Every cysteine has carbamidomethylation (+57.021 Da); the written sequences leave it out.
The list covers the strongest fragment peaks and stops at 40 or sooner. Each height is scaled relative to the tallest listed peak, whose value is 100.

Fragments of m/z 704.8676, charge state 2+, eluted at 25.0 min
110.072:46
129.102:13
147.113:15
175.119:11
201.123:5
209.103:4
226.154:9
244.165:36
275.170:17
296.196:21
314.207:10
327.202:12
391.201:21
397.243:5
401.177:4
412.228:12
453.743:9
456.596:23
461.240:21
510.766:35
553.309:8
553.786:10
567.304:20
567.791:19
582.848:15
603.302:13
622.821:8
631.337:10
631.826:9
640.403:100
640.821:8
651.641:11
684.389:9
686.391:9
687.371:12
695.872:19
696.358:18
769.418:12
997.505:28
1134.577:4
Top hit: REDLLNNAAHAGK
P(correct): 90%
Other contenders: nothing close
Modifications: none; Formula: C58H97N21O20; Monoisotopic mass: 1407.7219 Da; Precursor error: -0.9 ppm; From protein: 4-aminobutyrate aminotransferase, mitochondrial (ABAT, P80404); Residues: 401-413; Organism: Homo sapiens; Observed mass: 1407.721 Da
Ions assigned:
mz,ion
110.072,H immonium
997.505,b9
567.791,b10++
695.872,p-H2O++
696.358,p-NH3++
275.170,y3
147.113,y1
603.302,b11++
129.102,y1-H2O
412.228,y4
553.786,y11-NH3++
631.826,b12++
622.821,b12-H2O++
1134.577,b10
401.177,b3

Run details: The biological source of the sample is Homo sapiens. Recorded for this sample: material: tumor tissue; clinical group: papillary craniopharyngioma. Protein cleavage by trypsin. Tandem mass spectra were obtained on Q Exactive Plus by means of HCD fragmentation.